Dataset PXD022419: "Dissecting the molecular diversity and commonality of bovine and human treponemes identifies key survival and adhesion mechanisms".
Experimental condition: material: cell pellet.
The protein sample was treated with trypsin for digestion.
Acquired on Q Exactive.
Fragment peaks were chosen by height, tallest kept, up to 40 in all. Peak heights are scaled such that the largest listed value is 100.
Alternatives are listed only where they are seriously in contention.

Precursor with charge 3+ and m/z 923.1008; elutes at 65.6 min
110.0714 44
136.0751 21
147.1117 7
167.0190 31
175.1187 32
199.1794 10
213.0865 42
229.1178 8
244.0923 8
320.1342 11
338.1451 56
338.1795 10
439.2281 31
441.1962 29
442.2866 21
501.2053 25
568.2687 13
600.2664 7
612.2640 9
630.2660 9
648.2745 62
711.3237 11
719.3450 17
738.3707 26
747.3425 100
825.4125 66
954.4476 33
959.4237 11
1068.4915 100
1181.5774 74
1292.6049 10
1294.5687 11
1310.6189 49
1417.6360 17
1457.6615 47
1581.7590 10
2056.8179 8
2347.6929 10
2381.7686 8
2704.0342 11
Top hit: EAHYFVPDLDGNVELNESGLETYR, probability 0.99
Modified residues: none | Elemental formula: C122H179N31O43 | Precursor mass error: +1.2 ppm | Bonds covered: 15 of 23 | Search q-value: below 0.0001 | Protein match: AAA-ATPase-like domain-containing protein (HMPREF9195_01659, A0AA87NM08) | Protein positions: 316-339
Peak annotations:
| m/z | ion |
|---|---|
| 175.1187 | y1 |
| 338.1795 | y2 |
| 439.2281 | y3 |
| 568.2687 | y4 |
| 738.3707 | y6 |
| 825.4125 | y7 |
| 954.4476 | y8 |
| 1068.4915 | y9 |
| 1181.5774 | y10 |
| 1310.6189 | y11 |
| 338.1451 | b3 |
| 501.2053 | b4 |
| 648.2745 | b5 |
| 747.3425 | b6 |
| 959.4237 | b8 |
| 1457.6615 | b13 |
| 1292.6049 | y11-H2O |
| 320.1342 | b3-H2O |
| 630.2660 | b5-H2O |
| 719.3450 | a6 |
| 213.0865 | PD internal |
| 229.1178 | DL internal |
| 244.0923 | NE internal |
| 441.1962 | PDLD internal |
| 612.2640 | PDLDGN internal |
| 110.0714 | immonium H |
| 136.0751 | immonium Y |